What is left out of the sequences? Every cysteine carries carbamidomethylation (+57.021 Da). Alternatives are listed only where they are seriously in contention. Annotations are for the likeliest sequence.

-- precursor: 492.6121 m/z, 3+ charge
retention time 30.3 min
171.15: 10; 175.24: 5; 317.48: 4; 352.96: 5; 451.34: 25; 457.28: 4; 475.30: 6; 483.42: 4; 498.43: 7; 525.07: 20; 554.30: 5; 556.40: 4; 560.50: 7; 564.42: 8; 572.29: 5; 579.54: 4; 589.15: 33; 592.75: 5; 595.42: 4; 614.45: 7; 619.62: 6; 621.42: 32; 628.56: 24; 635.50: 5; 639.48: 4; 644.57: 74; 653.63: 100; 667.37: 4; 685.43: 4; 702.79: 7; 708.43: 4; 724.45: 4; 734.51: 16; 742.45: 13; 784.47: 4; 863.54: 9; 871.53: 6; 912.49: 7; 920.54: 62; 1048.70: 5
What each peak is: 175.24: y1 +R | 451.34: y3 +YI | 564.42: y4 +I | 621.42: y5 +G | 734.51: y6 +L | 863.54: y7 +E | 920.54: y8 +G | 1048.70: y9 +K | 525.07: y9²⁺ | 560.50: y10²⁺ +A | 589.15: y11²⁺ +G | 653.63: y12²⁺ +E | 171.15: b2 +AV | 556.40: b6 | 742.45: b8 +GE | 912.49: b10 +LG | 644.57: y12-H2O²⁺ | 724.45: b8-H2O
Top hit: AVEGAKGELGIYIR - secure
PTMs: none | Intensity explained: 77% | Cleavages seen: 11 of 13 | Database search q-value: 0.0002 | Neutral mass: 1474.814 Da | Stretches of unproven order: A1-V2, Y12-I13

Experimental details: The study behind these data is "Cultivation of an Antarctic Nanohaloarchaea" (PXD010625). The peptides come from proteins digested with trypsin. Acquisition instrument: Orbitrap Fusion Lumos. Fragment m/z values are accurate only to about 0.5.